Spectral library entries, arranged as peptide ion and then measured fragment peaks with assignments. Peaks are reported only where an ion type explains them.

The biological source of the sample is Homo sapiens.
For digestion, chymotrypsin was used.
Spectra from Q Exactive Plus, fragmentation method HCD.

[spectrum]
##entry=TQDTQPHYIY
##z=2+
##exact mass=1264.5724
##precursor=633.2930
mass                Relative intensity  Annotation
===========================================================
1147.506            87                  y9-NH3
1036.472            431                 y8
971.427             82                  b8
921.443             108                 y7
808.358             99                  b7
803.372             68                  y6-NH3
692.340             675                 y5
595.284             151                 y4
511.267             311                 PHYI internal
486.213             127                 b8^2
477.701             76                  b8-NH3^2
446.185             75                  b4
428.175             73                  b4-H2O
404.682             99                  b7^2
398.182             304                 PHY internal
345.140             353                 b3
328.112             108                 b3-NH3
327.129             153                 b3-H2O
301.129             89                  HY internal
295.165             110                 y2
277.154             107                 y2-H2O
244.093             86                  QD internal
235.119             710                 PH internal
230.113             999                 b2
217.082             74                  DT internal
213.087             68                  b2-NH3
212.103             208                 b2-H2O
207.124             148                 PH-CO internal
202.117             95                  a2
182.081             288                 y1
136.076             518                 imm Y
110.072             89                  imm H
101.071             138                 imm Q
Est. probability: 0.99

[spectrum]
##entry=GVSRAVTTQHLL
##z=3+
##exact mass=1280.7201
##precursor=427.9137
mass                Relative intensity  Annotation
===========================================================
653.379             30                  b7-H2O
611.352             71                  y5
570.338             121                 b6
563.321             240                 y10^2
554.813             36                  y10-NH3^2
554.315             32                  y10-H2O^2
542.341             75                  a6
493.279             44                  y4-NH3
480.257             44                  TQHL internal
471.264             131                 b5
468.221             44                  TTQH internal
443.273             29                  a5
414.247             37                  VSRA internal
400.229             93                  b4
382.246             103                 y3
379.211             34                  QHL internal
367.172             67                  TQH internal
315.176             95                  SRA internal
266.125             30                  QH internal
251.150             82                  HL internal
245.187             41                  y2
157.097             135                 b2
132.102             121                 y1
129.102             999                 a2
110.071             540                 imm H
101.072             32                  imm Q
Est. probability: 0.99

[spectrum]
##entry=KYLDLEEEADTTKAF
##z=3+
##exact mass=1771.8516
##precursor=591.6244
mass                Relative intensity  Annotation
===========================================================
1020.481            245                 b8
891.448             342                 b7
873.436             110                 b7-H2O
864.413             93                  y8-H2O
762.403             474                 b6
753.373             232                 y7
744.393             99                  b6-H2O
735.364             125                 y7-H2O
682.340             332                 y6
664.329             124                 y6-H2O
633.363             411                 b5
567.311             292                 y5
520.273             266                 b4
466.265             267                 y4
405.249             136                 b3
365.218             213                 y3
332.668             129                 y6-H2O^2
166.086             614                 y1
136.076             357                 imm Y
120.081             713                 imm F
102.055             999                 imm E
Est. probability: 0.99

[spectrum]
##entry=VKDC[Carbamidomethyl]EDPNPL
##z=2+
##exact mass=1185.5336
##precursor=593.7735
mass                Relative intensity  Annotation
===========================================================
958.391             330                 b8
941.363             50                  b8-NH3
940.373             14                  b8-H2O
844.351             23                  b7
747.296             216                 b6
729.287             34                  b6-H2O
632.271             53                  b5
537.268             12                  y5-H2O
528.223             10                  b9^2
520.133             53                  DC[Carbamidomethyl]ED internal
503.227             11                  b4
479.699             18                  b8^2
440.252             25                  y4
405.107             35                  DC[Carbamidomethyl]E internal
374.152             12                  b6^2
343.197             21                  b3
327.129             14                  DPN internal
325.185             11                  b3-H2O
276.065             33                  DC[Carbamidomethyl] internal
229.154             999                 y2
228.170             30                  b2
213.087             12                  DP internal
212.103             72                  PN internal
184.108             11                  PN-CO internal
133.043             12                  imm C(cam)
102.055             13                  imm E
Est. probability: 0.99

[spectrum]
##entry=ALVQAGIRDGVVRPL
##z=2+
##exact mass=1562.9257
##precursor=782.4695
mass                Relative intensity  Annotation
===========================================================
1319.758            123                 b13-NH3+i
1318.764            119                 b13-NH3
1263.699            98                  y12-NH3
1180.681            116                 b12+i
1179.678            80                  b12
1135.651            180                 y11-NH3
1080.607            57                  b11
1064.619            178                 y10-NH3
924.523             639                 b9
809.489             69                  b8
773.971             154                 parent-H2O^2+i
773.468             119                 parent-H2O^2
755.440             131                 y7
668.396             999                 b13^2
640.413             799                 y6
541.322             57                  y10^2
412.260             107                 b4
385.256             112                 y3
368.229             68                  y3-NH3
284.196             130                 b3
242.150             89                  AGI internal
229.154             376                 y2
228.134             138                 VQ internal
200.104             66                  QA internal
185.128             282                 b2
157.133             141                 a2
112.087             69                  imm R-NH3
101.071             127                 imm Q
Est. probability: 0.98